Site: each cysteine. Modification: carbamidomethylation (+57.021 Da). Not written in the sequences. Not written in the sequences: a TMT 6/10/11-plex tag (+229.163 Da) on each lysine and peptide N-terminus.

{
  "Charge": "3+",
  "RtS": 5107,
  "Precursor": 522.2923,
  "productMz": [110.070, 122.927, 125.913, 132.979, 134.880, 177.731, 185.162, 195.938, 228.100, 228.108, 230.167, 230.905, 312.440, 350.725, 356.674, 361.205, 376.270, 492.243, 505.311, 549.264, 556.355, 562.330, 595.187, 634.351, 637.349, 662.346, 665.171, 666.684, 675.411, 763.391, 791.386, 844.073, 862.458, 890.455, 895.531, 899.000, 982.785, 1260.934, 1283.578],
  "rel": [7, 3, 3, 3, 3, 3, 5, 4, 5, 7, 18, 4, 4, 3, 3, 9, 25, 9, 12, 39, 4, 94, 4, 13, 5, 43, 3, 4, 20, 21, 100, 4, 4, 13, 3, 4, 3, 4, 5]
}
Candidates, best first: {"MMGLEVLGEK": 0.99}
PTMs: only the fixed ones | Molecular formula: C63[13C]8H123N13[15N]2O19S2 | Monoisotopic mass: 1563.8770 Da | Share of listed intensity explained: 81% | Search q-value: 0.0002 | Source protein: RNA cytosine C(5)-methyltransferase NSUN2 (Nsun2, Q1HFZ0) | Location: 700-709 | Species: Mus musculus | Observed mass: 1563.855 Da
Fragment annotation:
230.167: cleaved tag
361.205: b1+
376.270: y1+
492.243: b2+
505.311: y2+
549.264: b3+
562.330: y3+
634.351: a4+
662.346: b4+
675.411: y4+
763.391: a5+
791.386: b5+
862.458: a6+
890.455: b6+

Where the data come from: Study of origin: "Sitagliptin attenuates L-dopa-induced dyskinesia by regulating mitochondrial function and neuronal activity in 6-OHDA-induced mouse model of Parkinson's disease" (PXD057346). The sample derives from Mus musculus. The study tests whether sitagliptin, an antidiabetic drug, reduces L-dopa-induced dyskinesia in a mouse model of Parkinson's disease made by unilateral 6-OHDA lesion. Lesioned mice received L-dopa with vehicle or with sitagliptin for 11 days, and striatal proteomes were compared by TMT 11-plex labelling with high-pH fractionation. Experimental condition: run type: fraction series; material: striatum; mixed conditions: vehicle + L-dopa and sitagliptin + L-dopa; fraction: fraction 11. Proteins were proteolysed with trypsin. Instrument: Orbitrap Exploris 240 (fragmentation by HCD).